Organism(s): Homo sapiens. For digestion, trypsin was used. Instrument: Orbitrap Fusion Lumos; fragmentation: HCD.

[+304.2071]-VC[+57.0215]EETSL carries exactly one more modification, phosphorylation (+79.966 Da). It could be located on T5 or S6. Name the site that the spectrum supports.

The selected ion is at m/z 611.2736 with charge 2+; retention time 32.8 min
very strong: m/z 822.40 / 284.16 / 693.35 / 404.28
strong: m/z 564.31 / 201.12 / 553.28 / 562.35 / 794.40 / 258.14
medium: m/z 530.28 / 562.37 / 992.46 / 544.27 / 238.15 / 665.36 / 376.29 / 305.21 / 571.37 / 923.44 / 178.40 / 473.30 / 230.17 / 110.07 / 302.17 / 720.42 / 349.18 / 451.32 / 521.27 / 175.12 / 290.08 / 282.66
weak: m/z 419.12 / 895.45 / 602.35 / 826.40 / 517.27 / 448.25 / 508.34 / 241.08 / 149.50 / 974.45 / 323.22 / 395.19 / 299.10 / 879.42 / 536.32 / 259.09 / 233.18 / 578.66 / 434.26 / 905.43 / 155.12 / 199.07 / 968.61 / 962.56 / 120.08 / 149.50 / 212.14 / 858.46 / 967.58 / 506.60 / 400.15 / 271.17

The location is S6: [+304.2071]-VC[+57.0215]EETS[+79.9663]L. The evidence from y2 at 299.10 and b5 at 923.44 fits S6 and not T5.

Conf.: very high, 99%
Assigned peaks: [(822.40, "b4"), (693.35, "b3"), (404.28, "b1"), (564.31, "b2"), (201.12, "y2-H3PO4"), (794.40, "a4"), (992.46, "b6-H3PO4"), (665.36, "a3"), (376.29, "a1"), (305.21, "cleaved tag"), (923.44, "b5"), (302.17, "y3-H3PO4"), (290.08, "C[+57.0215]E internal"), (419.12, "C[+57.0215]EE internal"), (895.45, "a5"), (241.08, "EE-H2O internal"), (299.10, "y2"), (536.32, "a2"), (259.09, "EE internal"), (905.43, "b5-H2O"), (400.15, "y3")]